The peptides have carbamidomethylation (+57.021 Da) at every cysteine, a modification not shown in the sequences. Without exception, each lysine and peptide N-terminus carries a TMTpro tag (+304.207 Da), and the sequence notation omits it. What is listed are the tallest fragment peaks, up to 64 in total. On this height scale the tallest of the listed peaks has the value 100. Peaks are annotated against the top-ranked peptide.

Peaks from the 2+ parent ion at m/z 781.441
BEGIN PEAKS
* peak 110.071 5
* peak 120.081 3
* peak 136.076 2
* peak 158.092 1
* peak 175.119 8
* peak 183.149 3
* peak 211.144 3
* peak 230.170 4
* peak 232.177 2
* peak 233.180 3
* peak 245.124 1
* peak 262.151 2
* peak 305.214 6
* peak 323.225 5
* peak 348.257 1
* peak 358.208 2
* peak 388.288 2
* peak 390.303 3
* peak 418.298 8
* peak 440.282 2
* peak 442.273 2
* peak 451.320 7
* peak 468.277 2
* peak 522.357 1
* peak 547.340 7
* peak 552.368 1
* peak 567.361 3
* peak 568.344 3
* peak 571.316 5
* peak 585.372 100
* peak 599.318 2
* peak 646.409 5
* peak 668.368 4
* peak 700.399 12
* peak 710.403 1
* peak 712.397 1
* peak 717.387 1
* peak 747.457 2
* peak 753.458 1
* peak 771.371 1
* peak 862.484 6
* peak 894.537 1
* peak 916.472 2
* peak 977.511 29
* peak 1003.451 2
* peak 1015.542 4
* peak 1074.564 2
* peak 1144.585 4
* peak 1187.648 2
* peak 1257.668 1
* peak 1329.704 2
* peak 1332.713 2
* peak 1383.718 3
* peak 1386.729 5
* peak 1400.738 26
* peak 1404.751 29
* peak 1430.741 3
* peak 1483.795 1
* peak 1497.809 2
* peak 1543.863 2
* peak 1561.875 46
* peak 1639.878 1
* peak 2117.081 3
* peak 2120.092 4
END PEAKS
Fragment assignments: y1 +R (175.119); y2 +S (262.151); y5 +PLL (585.372); y6 +D (700.399); y8 +TD (916.472); y9 +V (1015.542); y10 +E (1144.585); b1 +L (418.298); b2 +E (547.340); b3 +V (646.409); b4 +T (747.457); b5 +D (862.484); b6 +D (977.511); b7 +P (1074.564); b8 +L (1187.648); y1-NH3 (158.092); y2-NH3 (245.124); y3-NH3 (358.208); y5-H2O (567.361); y5-NH3 (568.344); a1 (390.303); parent (1561.875); PL-CO internal (183.149); PL internal (211.144); cleaved tag (305.214)
Best match: LEVTDDPLLSR
Posterior probability: 0.99
Mods: only the fixed ones
Molecular formula: C62[13C]7H117N15[15N]2O23
Share of listed intensity explained: 65%
Neutral mass: 1560.867 Da

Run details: Organism of origin: Rattus norvegicus. Protease for the digest: trypsin. MS/MS acquired on Q Exactive HF.